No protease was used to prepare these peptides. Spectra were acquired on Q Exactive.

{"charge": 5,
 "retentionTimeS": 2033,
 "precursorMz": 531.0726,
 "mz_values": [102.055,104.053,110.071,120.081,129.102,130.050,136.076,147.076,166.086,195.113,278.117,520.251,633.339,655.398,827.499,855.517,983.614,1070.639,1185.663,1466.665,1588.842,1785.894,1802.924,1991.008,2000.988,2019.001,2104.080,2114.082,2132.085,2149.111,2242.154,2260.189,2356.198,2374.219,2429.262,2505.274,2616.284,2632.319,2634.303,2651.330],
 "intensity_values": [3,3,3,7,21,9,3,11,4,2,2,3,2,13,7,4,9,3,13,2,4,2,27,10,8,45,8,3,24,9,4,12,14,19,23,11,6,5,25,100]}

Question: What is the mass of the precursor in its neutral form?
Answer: Computed: 2650.327 Da. Method: (m/z − 1.00728) × 5.

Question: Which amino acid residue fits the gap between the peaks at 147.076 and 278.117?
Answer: The match is methionine (M): gap 131.041, residue mass 131.040.

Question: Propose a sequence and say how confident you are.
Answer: RRKVDSLKSDQSRMDSELKNMQ
Probability: 99%

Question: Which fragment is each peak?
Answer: E immonium (102.055), M immonium (104.053), y1-NH3 (130.050), y1 (147.076), y2 (278.117), y4 (520.251), y5 (633.339), b5 (655.398), b7 (855.517), b8 (983.614), b9 (1070.639), b10 (1185.663), y12 (1466.665), b15-NH3 (1785.894), b15 (1802.924), a17 (1991.008), b17-H2O (2000.988), b17 (2019.001), a18 (2104.080), b18-H2O (2114.082), b18 (2132.085), b19-H2O (2242.154), b19 (2260.189), b20-H2O (2356.198), b20 (2374.219), b21 (2505.274), prec (2651.330)

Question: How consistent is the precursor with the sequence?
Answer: The error is -0.5 ppm, given a calculated m/z of 531.0729.

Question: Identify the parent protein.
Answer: Keratin, type II cytoskeletal 1 (Krt1, P04104), residues 247 to 268.

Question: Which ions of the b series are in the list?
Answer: b5, b7, b8, b9, b10, b15, b17, b18, b19, b20 and b21.

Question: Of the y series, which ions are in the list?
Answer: y1, y2, y4, y5 and y12.